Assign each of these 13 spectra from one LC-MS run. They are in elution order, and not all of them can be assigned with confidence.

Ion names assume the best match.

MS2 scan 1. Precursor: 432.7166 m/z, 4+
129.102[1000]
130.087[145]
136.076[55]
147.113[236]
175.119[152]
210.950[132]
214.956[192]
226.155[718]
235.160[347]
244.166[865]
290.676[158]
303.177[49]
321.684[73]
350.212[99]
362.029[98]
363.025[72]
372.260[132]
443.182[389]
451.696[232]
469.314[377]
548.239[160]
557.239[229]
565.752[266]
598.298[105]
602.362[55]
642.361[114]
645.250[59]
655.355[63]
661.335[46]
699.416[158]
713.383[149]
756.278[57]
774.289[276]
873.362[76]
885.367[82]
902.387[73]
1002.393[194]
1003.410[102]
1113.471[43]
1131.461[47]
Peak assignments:
- 129.102: y1-H2O
- 130.087: y1-NH3
- 147.113: y1
- 226.155: y2-H2O
- 235.160: y4^2+
- 244.166: y2
- 290.676: y5-H2O^2+
- 372.260: y3
- 443.182: b7-NH3^2+
- 451.696: b7^2+
- 469.314: y4
- 557.239: b9-NH3^2+
- 565.752: b9^2+
- 713.383: y6
- 885.367: b7-NH3
- 902.387: b7
- 1113.471: b9-NH3
Call: KEEREDDIDEPKPK, very strong
Chemical formula: C72H118N20O29
Explained intensity: 69%

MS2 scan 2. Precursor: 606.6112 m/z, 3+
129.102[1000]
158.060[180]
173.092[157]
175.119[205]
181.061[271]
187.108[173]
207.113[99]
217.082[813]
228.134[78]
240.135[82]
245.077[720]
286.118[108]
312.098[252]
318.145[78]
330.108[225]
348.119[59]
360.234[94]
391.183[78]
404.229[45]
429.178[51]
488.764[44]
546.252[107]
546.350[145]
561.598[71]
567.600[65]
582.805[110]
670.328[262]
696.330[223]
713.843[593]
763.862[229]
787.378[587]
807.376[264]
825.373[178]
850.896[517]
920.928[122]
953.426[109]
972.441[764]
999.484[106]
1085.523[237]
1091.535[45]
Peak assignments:
- 217.082: a2
- 245.077: b2
- 391.183: y3
- 670.328: y11^2+
- 713.843: y12^2+
- 787.378: y13^2+
- 1091.535: y9
Call: DEFSTFGTRKEEKED, strong
Chemical formula: C77H116N20O31
Explained intensity: 32%
Probably co-isolated: KIFEYETQR, 2+, precursor 607.31. Ions: y1 175.119, y5 696.330, y6 825.373, y7 972.441, y8 1085.523

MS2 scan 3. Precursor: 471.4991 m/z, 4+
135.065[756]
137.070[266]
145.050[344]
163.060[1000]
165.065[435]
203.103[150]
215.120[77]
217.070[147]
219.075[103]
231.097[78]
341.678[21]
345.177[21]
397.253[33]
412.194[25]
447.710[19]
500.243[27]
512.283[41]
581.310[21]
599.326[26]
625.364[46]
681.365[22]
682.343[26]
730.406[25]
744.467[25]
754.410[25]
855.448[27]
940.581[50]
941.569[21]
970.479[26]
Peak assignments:
- 203.103: a2
- 231.097: b2
- 397.253: y3
- 512.283: y4
- 625.364: y5
- 754.410: y6
- 855.448: y7
- 970.479: y8
Call: TEAQKELLDTELDLHK, strong
Chemical formula: C81H135N21O30
Explained intensity: 11%

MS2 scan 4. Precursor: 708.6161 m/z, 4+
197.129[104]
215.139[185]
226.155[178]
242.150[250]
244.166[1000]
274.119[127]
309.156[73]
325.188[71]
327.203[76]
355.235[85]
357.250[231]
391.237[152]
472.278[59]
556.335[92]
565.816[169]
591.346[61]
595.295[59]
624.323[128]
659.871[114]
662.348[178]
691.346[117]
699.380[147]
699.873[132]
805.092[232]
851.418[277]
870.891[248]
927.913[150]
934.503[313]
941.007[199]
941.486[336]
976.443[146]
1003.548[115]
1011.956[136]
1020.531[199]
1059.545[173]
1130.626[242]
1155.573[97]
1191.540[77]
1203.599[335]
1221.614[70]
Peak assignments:
- 226.155: y2-H2O
- 244.166: y2
- 274.119: b3-H2O
- 325.188: internal PVQ
- 391.237: y3
- 565.816: y10^2+
- 591.346: y5
- 624.323: internal PPGLQM
- 691.346: y12-NH3^2+
- 699.873: y12^2+
- 851.418: b15^2+
- 934.503: y8
- 1130.626: y10
- 1155.573: b21-H2O^2+
Call: GSFQEVHRPPGLQMHPVQSQSLFPK, strong
Chemical formula: C127H195N37O35S
Explained intensity: 43%

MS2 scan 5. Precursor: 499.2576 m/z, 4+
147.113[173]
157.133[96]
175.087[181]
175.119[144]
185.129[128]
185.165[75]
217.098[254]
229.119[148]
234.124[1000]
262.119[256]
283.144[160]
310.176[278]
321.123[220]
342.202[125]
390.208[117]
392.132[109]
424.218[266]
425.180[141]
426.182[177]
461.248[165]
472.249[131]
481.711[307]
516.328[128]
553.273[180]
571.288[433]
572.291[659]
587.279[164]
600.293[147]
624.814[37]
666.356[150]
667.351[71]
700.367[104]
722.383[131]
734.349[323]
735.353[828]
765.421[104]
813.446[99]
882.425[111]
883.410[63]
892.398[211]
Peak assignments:
- 175.119: y1
- 229.119: b2
- 342.202: b3
- 390.208: y3
- 553.273: y4
- 624.814: y10-H2O^2+
- 666.356: y5
- 765.421: y6
Call: VELVTGEEDEKVLYSQR, strong
Chemical formula: C86H140N22O32
Explained intensity: 12%
Probably co-isolated: LALLDAPER, 2+, precursor 499.29. Ions: b2 185.129, y4 472.249, y5 587.279, y6 700.367, y7 813.446

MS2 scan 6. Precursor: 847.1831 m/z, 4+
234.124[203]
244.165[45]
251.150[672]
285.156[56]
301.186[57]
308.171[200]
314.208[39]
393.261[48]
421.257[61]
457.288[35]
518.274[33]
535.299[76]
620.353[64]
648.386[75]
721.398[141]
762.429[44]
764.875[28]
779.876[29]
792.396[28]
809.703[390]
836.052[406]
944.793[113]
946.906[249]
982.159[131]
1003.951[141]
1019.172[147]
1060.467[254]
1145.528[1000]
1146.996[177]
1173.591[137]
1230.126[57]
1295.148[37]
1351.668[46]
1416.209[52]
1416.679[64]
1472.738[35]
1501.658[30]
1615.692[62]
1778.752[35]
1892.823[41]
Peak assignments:
- 314.208: b3
- 792.396: y6
- 982.159: y24^3+
- 1173.591: y19^2+
- 1230.126: y20^2+
- 1351.668: y22^2+
- 1416.209: y23^2+
- 1472.738: y24^2+
Call: TIVQLENEIYQIKQQHGEANKENIRQDF, strong
Chemical formula: C147H233N43O49
Explained intensity: 9%

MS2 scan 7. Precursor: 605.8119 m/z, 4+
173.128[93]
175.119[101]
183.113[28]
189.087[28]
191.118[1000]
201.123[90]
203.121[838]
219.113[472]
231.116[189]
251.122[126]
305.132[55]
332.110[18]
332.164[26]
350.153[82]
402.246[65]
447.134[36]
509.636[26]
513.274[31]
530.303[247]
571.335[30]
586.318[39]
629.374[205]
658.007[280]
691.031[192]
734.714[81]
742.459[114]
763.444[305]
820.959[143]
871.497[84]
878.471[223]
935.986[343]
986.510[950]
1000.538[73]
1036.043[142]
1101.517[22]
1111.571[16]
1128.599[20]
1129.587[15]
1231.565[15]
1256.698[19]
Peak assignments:
- 173.128: internal VT-CO
- 175.119: y1
- 183.113: internal VT-H2O
- 191.118: a2
- 201.123: internal VT
- 203.121: internal MV-CO
- 219.113: b2
- 231.116: internal MV
- 332.110: internal TDD
- 332.164: internal MVT
- 350.153: b3
- 402.246: y3
- 447.134: internal TDDD
- 513.274: y4-NH3
- 530.303: y4
- 629.374: y5
- 658.007: y16^3+
- 691.031: y17^3+
- 734.714: y18^3+
- 742.459: y6
- 763.444: y12^2+
- 820.959: y13^2+
- 871.497: y7
- 878.471: y14^2+
- 935.986: y15^2+
- 986.510: y16^2+
- 1000.538: y8
- 1036.043: y17^2+
- 1111.571: y9-NH3
- 1128.599: y9
- 1256.698: y10
Call: AFMVTDDDIRKQEELVQQVR, very strong
Chemical formula: C103H170N30O35S
Explained intensity: 95%

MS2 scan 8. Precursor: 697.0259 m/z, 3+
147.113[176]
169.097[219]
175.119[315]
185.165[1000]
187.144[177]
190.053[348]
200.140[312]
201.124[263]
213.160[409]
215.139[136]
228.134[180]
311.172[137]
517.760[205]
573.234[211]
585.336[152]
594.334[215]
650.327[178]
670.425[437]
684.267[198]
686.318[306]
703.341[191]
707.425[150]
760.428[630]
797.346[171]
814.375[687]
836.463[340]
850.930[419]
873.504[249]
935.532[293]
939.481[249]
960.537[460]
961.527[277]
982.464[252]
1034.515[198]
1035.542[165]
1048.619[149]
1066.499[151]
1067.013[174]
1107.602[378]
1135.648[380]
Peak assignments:
- 147.113: y1
- 573.234: b5
- 686.318: b6
- 797.346: b7-NH3
- 814.375: b7
- 873.504: y8
- 960.537: y9
- 982.464: b9
- 1107.602: y10
Call: [-17.0265]-QMSKDIQPAFSADDIAKIK, strong
Chemical formula: C92H149N23O30S
Explained intensity: 25%

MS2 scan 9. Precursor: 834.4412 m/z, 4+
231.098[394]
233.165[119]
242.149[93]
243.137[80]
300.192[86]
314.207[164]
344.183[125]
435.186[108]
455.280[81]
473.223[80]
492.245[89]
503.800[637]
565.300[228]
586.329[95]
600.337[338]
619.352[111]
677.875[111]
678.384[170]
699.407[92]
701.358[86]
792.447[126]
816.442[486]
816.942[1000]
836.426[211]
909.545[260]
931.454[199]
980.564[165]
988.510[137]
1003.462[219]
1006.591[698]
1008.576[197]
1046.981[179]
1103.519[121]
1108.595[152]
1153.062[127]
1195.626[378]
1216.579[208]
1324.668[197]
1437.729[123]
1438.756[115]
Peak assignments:
- 233.165: a2
- 243.137: y4-H2O^2+
- 300.192: internal TVV
- 455.280: y8^2+
- 503.800: y9^2+
- 600.337: y5
- 699.407: y6
- 909.545: y8
- 931.454: b8
- 1006.591: y9
- 1216.579: b11
- 1324.668: y26^2+
Call: FLNKSPDEPSTPGTVVSSPSISTPPIVPDIQK, weak

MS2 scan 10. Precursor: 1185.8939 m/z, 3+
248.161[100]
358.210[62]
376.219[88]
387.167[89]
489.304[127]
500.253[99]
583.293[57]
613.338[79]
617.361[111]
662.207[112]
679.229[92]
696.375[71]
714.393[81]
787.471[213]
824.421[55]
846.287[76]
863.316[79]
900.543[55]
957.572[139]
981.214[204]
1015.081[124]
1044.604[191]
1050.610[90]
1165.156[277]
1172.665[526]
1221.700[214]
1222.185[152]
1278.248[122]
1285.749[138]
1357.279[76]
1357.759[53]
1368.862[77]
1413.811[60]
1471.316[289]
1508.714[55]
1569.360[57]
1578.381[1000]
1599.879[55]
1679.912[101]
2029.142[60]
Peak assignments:
- 248.161: y2
- 358.210: y3-H2O
- 376.219: y3
- 489.304: y4
- 617.361: y5
- 662.207: b6-NH3
- 679.229: b6
- 787.471: y7
- 846.287: b8-NH3
- 863.316: b8
- 900.543: y8
- 957.572: y9
- 1044.604: y10
- 1172.665: y12
- 1285.749: y13
- 1413.811: y14
Call: MGMMNNPSPYGSPYTQNSGQQIGASGLGLQIQTK, strong
Chemical formula: C150H239N43O51S3
Explained intensity: 38%

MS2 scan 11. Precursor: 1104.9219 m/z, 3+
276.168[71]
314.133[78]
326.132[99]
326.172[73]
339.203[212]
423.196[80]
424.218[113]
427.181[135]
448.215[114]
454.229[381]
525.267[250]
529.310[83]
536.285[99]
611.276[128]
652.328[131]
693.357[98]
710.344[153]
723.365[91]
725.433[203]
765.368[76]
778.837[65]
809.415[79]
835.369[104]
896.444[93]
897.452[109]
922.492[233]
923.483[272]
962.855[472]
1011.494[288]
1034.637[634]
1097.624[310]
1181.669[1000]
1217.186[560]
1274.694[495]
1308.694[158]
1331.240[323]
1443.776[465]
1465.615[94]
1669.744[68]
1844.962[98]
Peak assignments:
- 314.133: internal DPT
- 326.132: b3
- 339.203: internal PQL
- 424.218: internal PTPQ
- 427.181: b4
- 454.229: internal PQLD
- 525.267: internal PQLDA
- 529.310: y5
- 652.328: internal PTPQLD
- 725.433: y7
- 765.368: b7
- 1034.637: y10
- 1097.624: y20^2+
- 1181.669: y22^2+
- 1217.186: y23^2+
- 1274.694: y24^2+
- 1331.240: y25^2+
- 1443.776: y27^2+
Call: [+42.0106]-ADPTPQLDAPAPQEVSSEFKKPVLPVPSAVR, strong
Chemical formula: C149H238N38O47
Explained intensity: 65%

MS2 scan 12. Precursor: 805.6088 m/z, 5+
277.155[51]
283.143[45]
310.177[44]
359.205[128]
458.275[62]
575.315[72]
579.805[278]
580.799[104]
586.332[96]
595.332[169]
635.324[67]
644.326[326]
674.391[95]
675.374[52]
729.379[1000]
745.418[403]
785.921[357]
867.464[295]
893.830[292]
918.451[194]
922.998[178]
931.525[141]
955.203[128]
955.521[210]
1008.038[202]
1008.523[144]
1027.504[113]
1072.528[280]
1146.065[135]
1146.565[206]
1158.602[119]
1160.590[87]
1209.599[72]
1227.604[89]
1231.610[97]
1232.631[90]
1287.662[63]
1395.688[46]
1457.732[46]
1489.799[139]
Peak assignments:
- 277.155: internal YI
- 359.205: y3
- 458.275: y4
- 575.315: b5
- 579.805: y11^2+
- 595.332: y5
- 635.324: y12-H2O^2+
- 644.326: y12^2+
- 674.391: b6
- 729.379: y14^2+
- 745.418: b7
- 785.921: y15^2+
- 867.464: y8
- 1072.528: b19^2+
- 1146.065: b20^2+
- 1146.565: b20^2+ isotope
- 1158.602: y11
- 1227.604: b21^2+
- 1232.631: b12
- 1287.662: y12
- 1395.688: b13
- 1457.732: y14
Call: ALKDFVASIDATYAKQYEEFYIGLEGSFGSKHVSPR, strong
Chemical formula: C185H275N45O56
Explained intensity: 65%

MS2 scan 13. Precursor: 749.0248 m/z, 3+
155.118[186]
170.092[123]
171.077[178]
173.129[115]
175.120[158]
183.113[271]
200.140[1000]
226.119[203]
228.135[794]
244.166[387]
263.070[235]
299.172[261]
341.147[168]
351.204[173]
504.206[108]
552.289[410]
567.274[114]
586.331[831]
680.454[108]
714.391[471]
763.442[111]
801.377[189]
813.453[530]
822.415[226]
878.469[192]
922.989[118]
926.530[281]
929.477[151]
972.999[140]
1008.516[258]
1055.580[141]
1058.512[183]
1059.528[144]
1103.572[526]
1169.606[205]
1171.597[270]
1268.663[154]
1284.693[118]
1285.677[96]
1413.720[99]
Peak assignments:
- 244.166: y2
- 552.289: y10^2+
- 763.442: y7
- 878.469: y8
- 1103.572: y10
- 1413.720: y12
Call: NMGDLFGPFYPQDYAATLPK, strong
Chemical formula: C105H149N23O30S
Explained intensity: 17%

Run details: Sample origin: Mus musculus. Recorded for this sample: material: nuclear extract; extract: GFP-trap immunoprecipitate. Protein cleavage by trypsin. The spectra come from Q Exactive HF-X, and fragmentation was by HCD.